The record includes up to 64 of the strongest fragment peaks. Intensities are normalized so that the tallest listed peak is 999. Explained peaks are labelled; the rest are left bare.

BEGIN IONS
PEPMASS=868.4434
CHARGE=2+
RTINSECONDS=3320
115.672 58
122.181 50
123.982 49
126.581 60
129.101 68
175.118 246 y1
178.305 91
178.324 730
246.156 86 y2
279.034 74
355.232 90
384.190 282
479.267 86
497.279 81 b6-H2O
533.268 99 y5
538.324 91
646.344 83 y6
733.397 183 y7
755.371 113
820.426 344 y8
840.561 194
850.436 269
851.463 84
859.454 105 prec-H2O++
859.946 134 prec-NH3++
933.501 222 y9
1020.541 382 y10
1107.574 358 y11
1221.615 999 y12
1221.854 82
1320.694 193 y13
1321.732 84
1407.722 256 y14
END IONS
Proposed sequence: IGSASVNSSLSSLSAQ[Deamidated]AR
Confidence: strong, 95%
Error: -1.5 ppm; Explained intensity: 60%; Bond coverage: 12 of 17; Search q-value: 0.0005; Precursor neutral mass: 1734.872 Da

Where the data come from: Organisms in this study: Yarrowia lipolytica and Rhodotorula toruloides. The sample: strain: IFO0880; material: cells; method: label-free data-dependent acquisition, Orbitrap Fusion Lumos. The proteins were cleaved with trypsin. The data were collected using HCD fragmentation.